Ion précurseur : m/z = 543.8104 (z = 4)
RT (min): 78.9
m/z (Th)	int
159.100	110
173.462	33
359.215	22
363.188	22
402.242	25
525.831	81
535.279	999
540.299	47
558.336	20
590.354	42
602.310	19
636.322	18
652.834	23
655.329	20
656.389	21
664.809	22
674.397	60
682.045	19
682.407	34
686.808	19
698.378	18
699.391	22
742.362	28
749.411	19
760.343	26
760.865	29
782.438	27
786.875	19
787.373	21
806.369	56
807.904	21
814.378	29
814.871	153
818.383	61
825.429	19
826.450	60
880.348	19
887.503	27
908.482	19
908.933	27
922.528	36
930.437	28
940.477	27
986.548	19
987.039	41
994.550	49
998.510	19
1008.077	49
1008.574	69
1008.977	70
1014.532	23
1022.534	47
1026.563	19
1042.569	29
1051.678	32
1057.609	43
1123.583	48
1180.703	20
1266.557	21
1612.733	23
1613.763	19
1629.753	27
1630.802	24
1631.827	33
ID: IAENRPAGAPEAPILVVGNKR
Confidence in the match: 90%
Modifications: none; Chemical formula: C95H162N30O28; Monoisotopic mass: 2171.2175 Da; Error: -2.3 ppm; Explained intensity: 20%; Bond coverage: 6 of 20; Protein: Ras-like protein family member 10A (Rasl10a, Q8K5A4); Location: 111-131
Fragment assignments: 159.10 -> z1 | 525.83 -> z10++ | 1008.57 -> c20++ isotope | 826.45 -> c8 | 674.40 -> z13++ | 994.55 -> c10 | 1008.08 -> c20++ | 1123.58 -> c11 | 590.35 -> z11++ | 656.39 -> z6 | 558.34 -> z5+H | 1180.70 -> z11+H | 986.55 -> z19++

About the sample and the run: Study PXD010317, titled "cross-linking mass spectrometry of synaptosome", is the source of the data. Sample source (organism): Mus musculus. Cross-linking mass spectrometry with the MS-cleavable cross-linker DSSO was used to map protein-protein interactions and complex architecture in synaptosome and microsome fractions from mouse hippocampus and cerebellum. Each preparation was fractionated by strong cation exchange and the later, higher-charged fractions were analysed by LC-MS. Sample details: run type: fraction series; strain: C57BL/6; material: hippocampus; extract: synaptosome fraction; treatment: DSSO cross-linking; fraction: SCX fraction 17. Protein digestion was performed with trypsin. Instrument = LTQ Orbitrap Elite; fragmentation = ETD.